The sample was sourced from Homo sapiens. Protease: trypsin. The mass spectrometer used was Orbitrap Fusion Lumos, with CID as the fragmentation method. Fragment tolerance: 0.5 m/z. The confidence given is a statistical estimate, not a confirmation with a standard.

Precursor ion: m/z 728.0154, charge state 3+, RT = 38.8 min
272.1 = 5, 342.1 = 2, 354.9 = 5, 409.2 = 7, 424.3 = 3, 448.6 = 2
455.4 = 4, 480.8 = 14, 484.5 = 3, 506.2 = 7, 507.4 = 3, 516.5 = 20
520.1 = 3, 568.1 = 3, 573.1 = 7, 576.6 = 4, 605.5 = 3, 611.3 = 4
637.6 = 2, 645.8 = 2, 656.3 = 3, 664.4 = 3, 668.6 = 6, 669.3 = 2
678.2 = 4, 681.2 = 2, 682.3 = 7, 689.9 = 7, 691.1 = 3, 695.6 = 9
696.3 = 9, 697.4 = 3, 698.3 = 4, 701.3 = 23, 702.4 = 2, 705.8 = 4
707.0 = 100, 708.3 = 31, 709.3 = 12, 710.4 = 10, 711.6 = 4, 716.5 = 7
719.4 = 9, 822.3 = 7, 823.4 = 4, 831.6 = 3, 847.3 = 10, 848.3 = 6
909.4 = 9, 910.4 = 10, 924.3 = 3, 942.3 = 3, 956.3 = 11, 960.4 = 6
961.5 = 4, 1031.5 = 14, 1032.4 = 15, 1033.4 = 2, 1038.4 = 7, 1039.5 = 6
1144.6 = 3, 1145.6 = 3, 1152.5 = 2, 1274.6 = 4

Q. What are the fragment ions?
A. 272.1 (y2), 409.2 (y3), 611.3 (y5), 708.3 (y6), 822.3 (y7), 909.4 (y8), 455.4 (y8++), 1038.4 (y9), 847.3 (b5), 960.4 (b6), 480.8 (b6++), 1031.5 (b7), 1144.6 (b8), 956.3 (b15++), 709.3 (y6 M+1), 823.4 (y7 M+1), 848.3 (b5 M+1), 961.5 (b6 M+1)

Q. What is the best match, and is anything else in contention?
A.
1. [+229.1629]-EM[+15.9949]PEDLALESNPSDHPR (confident)

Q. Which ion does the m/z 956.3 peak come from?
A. Identity of m/z 956.3: b15++ - the first 15 residues (EMPEDLALESNPSDH), charge 2+.